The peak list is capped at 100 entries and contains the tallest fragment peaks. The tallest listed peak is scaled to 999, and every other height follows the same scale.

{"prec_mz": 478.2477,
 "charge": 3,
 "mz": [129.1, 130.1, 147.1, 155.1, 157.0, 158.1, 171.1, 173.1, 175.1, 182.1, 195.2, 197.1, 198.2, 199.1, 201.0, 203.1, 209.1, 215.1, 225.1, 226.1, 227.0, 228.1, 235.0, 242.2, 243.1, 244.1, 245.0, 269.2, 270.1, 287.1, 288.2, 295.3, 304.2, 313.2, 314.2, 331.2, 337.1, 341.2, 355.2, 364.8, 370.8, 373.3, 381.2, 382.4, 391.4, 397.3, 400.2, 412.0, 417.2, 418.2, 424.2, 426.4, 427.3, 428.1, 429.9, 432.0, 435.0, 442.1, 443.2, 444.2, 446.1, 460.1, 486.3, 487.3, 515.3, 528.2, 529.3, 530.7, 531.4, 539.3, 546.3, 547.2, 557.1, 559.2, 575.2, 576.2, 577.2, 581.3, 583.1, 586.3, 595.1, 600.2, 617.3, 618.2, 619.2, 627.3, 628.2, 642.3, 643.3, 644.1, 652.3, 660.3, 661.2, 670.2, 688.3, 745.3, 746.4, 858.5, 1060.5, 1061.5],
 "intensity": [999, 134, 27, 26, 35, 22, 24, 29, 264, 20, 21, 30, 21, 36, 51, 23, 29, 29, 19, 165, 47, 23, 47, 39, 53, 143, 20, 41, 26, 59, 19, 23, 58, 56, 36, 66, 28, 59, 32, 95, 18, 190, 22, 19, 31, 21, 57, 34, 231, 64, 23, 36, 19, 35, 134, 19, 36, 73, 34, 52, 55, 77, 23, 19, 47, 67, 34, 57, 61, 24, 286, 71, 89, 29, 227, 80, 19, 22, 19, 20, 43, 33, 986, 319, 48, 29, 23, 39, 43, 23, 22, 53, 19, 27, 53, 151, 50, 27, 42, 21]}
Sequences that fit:
#1 [Acetyl]-SDKSDLKAELER	firm, 99%
Mods: acetylation on the N-terminus | Elemental formula: C59H101N17O24 | Calculated mass: 1431.7205 Da | Residues whose order the peaks leave open: D2-K3
Matched peaks: 617.3 [y5], 618.2 [y5 13C], 546.3 [y4], 175.1 [y1], 417.2 [y3], 575.2 [b5], 373.3 [y6^2], 745.3 [y6], 429.9 [y7^2], 557.1 [b5-H2O], 576.2 [b5 13C], 460.1 [b4], 442.1 [b4-H2O], 547.2 [y4 13C], 418.2 [y3 13C], 304.2 [y2], 688.3 [b6], 444.2 [b8^2], 746.4 [y6 13C], 1060.5 [y9], 600.2 [y5-NH3], 858.5 [y7], 652.3 [y11^2], 1061.5 [y9 13C]

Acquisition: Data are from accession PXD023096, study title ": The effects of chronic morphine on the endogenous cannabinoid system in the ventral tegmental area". The sample derives from Rattus norvegicus. Experimental condition: strain: Sprague Dawley; material: ventral tegmental area tissue; extract: RIPA lysate, SDS-PAGE in-gel trypsin digest. Instrument: Orbitrap Fusion Lumos. Fragments were measured at unit resolution, so match them within 0.5 m/z.